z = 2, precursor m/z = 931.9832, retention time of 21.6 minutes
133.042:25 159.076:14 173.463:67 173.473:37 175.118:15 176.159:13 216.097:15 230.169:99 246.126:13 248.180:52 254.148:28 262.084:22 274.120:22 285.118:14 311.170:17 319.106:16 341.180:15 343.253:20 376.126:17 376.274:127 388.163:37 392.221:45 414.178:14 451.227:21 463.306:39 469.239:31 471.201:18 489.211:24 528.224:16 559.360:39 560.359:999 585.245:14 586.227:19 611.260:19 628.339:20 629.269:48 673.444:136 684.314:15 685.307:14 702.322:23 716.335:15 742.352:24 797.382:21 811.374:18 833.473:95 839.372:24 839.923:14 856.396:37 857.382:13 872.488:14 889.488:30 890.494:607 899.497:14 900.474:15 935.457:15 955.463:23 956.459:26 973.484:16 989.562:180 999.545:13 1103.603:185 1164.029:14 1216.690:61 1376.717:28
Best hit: GTLGGTC[Carbamidomethyl]LNVGC[Carbamidomethyl]IPSK[TMT6plex]
Confidence: near certain
Modified residues: carbamidomethylation on C7, carbamidomethylation on C12 and a TMT 6/10/11-plex tag on K16 | Monoisotopic mass: 1861.9593 Da | Error: -4.0 ppm | Protein: Dihydrolipoamide dehydrogenase (CTHT_0048590, G0SB20) | Precursor neutral mass: 1861.952 Da
What each peak is:
133.04: Imm-C(cam)
159.08: b2
216.10: internal GGT
230.17: whole tag
246.13: internal C[Carbamidomethyl]L-28
254.15: b3-18
262.08: internal TC[Carbamidomethyl]
274.12: internal C[Carbamidomethyl]L
311.17: b4-18
319.11: internal GTC[Carbamidomethyl]
376.13: internal GGTC[Carbamidomethyl]
376.27: y1
388.16: internal C[Carbamidomethyl]LN
463.31: y2
469.24: b6-18
489.21: internal TC[Carbamidomethyl]LN
560.36: y3
629.27: b7-18
673.44: y4
742.35: b8-18
833.47: y5
856.40: b9-18
857.38: b9-17
872.49: y6-18
890.49: y6
955.46: b10-18
956.46: b10-18 isotope
989.56: y7
1103.60: y8
1216.69: y9
1376.72: y10

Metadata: The sample material stems from Thermochaetoides thermophila. The sample: strain: CGMCC 3.17990; material: mycelium; medium: CCM medium; time: 3 days growth; temperature: 30, 50 and 55 °C mixed in one TMT set; fraction: 12. Proteins were cut into peptides with trypsin. Fragment spectra were generated by HCD and measured on Q Exactive Plus.